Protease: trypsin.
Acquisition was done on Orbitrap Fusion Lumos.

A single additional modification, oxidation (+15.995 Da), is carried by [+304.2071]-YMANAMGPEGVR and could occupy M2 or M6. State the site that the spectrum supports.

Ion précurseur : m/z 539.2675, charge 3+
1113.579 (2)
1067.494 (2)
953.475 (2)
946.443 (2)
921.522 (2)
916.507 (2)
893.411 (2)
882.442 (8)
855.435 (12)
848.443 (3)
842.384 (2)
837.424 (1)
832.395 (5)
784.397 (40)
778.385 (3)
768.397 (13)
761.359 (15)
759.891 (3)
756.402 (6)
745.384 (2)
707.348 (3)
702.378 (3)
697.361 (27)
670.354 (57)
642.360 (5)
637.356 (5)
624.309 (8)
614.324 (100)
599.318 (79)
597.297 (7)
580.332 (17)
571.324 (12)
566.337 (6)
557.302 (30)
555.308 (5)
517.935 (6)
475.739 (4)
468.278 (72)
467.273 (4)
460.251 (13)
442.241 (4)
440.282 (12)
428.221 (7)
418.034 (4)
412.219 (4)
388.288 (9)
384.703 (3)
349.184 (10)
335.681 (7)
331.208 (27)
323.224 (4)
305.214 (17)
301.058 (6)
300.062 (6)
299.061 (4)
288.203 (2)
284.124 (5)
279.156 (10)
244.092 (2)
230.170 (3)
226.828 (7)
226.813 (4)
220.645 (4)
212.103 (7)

The site is M6, that is, [+304.2071]-YMANAM[+15.9949]GPEGVR. b2 at 599.318, b3 at 670.354 and b4 at 784.397 can be explained by M6 but not by M2.

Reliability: firm, 99%
Fragment annotation:
mz,ion
279.16,y5²⁺
284.12,internal-GPE
305.21,intact tag
331.21,y3
440.28,a1
442.24,y4-H2O
460.25,y4
468.28,b1
517.94,prec-CH4SO³⁺
557.30,y5
571.32,a2
597.30,y6-NH3
599.32,b2
614.32,y6
642.36,a3
670.35,b3
697.36,y7-CH4SO
756.40,a4
761.36,y7
768.40,y8-CH4SO
784.40,b4
832.40,y8
837.42,b5-H2O
855.44,b5
882.44,y9-CH4SO
946.44,y9
953.48,y10-CH4SO